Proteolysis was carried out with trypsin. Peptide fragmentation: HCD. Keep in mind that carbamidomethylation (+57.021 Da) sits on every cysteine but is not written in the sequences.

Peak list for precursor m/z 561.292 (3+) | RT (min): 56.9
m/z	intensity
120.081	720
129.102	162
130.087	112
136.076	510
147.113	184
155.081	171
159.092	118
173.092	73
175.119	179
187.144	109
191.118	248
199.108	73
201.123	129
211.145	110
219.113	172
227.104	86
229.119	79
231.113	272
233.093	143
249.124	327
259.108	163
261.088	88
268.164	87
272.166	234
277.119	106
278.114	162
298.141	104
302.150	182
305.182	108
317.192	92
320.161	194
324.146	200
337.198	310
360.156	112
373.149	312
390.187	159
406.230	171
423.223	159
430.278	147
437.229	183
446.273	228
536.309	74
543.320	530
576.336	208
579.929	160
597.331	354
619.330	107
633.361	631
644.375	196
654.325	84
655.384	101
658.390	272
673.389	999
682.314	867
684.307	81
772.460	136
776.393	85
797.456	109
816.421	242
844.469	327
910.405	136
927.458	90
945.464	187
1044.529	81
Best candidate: WHLMNPMVPGLTGTK [99%]
Modified residues: none
Formula: C76H120N20O19S2
Calculated monoisotopic mass: 1680.8480 Da
Explained intensity: 31%
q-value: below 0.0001
What each peak is:
129.102	y1-H2O
130.087	y1-NH3
147.113	y1
159.092	immonium W
268.164	int PGL
305.182	y3
324.146	b2
337.198	y7++
390.187	b6++
406.230	y4
437.229	b3
576.336	y6
655.384	y7-H2O
673.389	y7
682.314	b5
772.460	y8
910.405	b7